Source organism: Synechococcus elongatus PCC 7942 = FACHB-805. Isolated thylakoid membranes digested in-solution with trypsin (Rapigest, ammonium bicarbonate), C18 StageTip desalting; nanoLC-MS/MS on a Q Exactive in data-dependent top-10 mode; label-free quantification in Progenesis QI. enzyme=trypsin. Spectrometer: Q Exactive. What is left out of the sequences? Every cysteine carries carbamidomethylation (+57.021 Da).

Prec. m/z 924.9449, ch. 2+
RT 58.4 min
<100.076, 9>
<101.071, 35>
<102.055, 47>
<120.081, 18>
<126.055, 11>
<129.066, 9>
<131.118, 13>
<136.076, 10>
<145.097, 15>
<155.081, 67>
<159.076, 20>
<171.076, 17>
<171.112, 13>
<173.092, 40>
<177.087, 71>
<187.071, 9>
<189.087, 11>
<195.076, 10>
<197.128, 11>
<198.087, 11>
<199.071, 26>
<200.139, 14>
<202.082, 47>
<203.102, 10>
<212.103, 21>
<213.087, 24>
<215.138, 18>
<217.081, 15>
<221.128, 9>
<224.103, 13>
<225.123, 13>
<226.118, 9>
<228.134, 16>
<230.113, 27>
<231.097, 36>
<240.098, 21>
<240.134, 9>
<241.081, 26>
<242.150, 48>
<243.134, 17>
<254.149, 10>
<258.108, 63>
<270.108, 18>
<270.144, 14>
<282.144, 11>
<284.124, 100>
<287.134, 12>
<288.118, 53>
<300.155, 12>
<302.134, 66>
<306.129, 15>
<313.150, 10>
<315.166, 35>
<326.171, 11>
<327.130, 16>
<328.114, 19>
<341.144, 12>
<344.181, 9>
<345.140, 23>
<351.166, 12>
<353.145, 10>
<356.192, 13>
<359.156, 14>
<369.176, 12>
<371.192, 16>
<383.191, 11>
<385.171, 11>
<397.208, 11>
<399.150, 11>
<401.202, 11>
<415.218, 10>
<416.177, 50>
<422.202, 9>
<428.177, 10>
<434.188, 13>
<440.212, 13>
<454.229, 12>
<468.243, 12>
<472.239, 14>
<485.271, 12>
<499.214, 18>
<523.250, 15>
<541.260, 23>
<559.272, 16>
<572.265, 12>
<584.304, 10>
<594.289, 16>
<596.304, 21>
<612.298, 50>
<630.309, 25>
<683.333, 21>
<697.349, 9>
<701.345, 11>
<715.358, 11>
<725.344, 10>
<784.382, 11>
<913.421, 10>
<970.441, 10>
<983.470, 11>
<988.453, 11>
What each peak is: 101.071 is Imm-Q; 102.055 is Imm-E; 145.097 is a_2; 155.081 is b_2-H2O; 159.076 is y_2-H2O; 173.092 is b_2; 177.087 is y_2; 212.103 is internal-SAA-H2O; 230.113 is internal-SAA; 282.144 is internal-ELG-H2O; 284.124 is b_3-H2O; 287.134 is internal-GSAA; 288.118 is y_3-H2O; 300.155 is internal-ELG; 302.134 is b_3; 306.129 is y_3; 315.166 is internal-LSN; 326.171 is internal-TEL-H2O; 327.130 is internal-QES-H2O; 344.181 is internal-TEL; 345.140 is internal-QES; 356.192 is internal-NLQ; 359.156 is internal-ATEG; 371.192 is internal-LQE; 397.208 is b_4-H2O; 401.202 is internal-TELG; 415.218 is b_4; 416.177 is y_4-H2O; 434.188 is y_4; 454.229 is b_5-H2O; 472.239 is b_5; 541.260 is b_6-H2O; 559.272 is b_6; 612.298 is b_7-H2O; 630.309 is b_7; 683.333 is b_8-H2O; 701.345 is b_8; 784.382 is b_9-H2O; 913.421 is b_10-H2O; 970.441 is b_11-H2O; 988.453 is b_11
Interpretation: ATELGSAATEGLSNLQESA, 0.99
Calculated monoisotopic mass: 1847.8749 Da
Precursor error: +0.2 ppm
Matched intensity: 53%
Backbone bonds with an ion: 11 of 18
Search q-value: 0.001
Cleavage: one end was not made by the enzyme